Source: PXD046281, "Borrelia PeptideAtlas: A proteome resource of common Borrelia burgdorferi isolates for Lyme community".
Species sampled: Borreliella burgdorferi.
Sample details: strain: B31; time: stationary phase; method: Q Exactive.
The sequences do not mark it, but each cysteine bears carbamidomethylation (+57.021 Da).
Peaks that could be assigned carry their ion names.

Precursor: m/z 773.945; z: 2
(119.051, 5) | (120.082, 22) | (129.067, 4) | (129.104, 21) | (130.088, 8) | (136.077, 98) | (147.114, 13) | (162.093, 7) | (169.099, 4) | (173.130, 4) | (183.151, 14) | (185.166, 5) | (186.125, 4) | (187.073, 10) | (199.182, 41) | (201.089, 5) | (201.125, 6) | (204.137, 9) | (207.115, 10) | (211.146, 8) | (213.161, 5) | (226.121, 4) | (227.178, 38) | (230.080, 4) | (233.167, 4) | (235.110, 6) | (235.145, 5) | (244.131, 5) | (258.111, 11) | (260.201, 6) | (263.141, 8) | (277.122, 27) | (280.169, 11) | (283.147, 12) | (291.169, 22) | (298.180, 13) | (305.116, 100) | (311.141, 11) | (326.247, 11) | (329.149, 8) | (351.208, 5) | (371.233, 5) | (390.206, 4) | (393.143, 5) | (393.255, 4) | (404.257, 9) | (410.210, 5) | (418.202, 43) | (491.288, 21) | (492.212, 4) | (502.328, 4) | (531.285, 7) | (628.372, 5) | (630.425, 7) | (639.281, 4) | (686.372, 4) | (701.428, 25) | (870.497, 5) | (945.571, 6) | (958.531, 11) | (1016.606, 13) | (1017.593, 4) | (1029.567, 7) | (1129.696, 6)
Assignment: none found
Neutral mass: 1545.875 Da